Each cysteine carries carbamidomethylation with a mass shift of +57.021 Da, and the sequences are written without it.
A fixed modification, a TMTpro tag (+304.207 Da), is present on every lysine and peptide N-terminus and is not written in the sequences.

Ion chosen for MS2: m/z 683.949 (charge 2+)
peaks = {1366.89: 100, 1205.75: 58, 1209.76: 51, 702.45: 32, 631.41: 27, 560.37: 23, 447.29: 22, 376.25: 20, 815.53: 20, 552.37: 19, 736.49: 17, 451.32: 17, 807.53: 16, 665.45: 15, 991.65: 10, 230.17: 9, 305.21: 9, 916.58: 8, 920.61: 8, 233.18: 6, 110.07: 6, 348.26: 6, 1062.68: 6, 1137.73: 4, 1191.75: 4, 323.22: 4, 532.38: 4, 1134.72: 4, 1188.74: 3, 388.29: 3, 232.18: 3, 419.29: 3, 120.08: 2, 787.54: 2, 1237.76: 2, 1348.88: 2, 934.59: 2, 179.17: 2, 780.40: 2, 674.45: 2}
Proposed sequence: AALAALTK (confidence 99%)
Matched intensity: 69% | Bonds covered: 7 of 7 | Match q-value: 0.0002 | From protein: SEC23-interacting protein (Sec23ip, A6IA18) | Location: 715-722
Identified fragments:
1366.89,p
702.45,b5
631.41,b4
560.37,b3
447.29,b2
376.25,b1
815.53,b6
552.37,y2
736.49,y4
451.32,y1
807.53,y5
665.45,y3
991.65,y7
305.21,intact tag
916.58,b7
920.61,y6
348.26,a1
532.38,a3
419.29,a2
787.54,a6
674.45,a5

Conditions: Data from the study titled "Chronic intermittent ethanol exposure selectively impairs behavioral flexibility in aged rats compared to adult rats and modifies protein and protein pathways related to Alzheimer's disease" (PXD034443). The sample derives from Rattus norvegicus. Experimental condition: material: hippocampus; time: aged (70 weeks old at start); tmt mix: ethanol gavage and water gavage rats; fraction: 20. Protease: trypsin. The instrument was Q Exactive HF.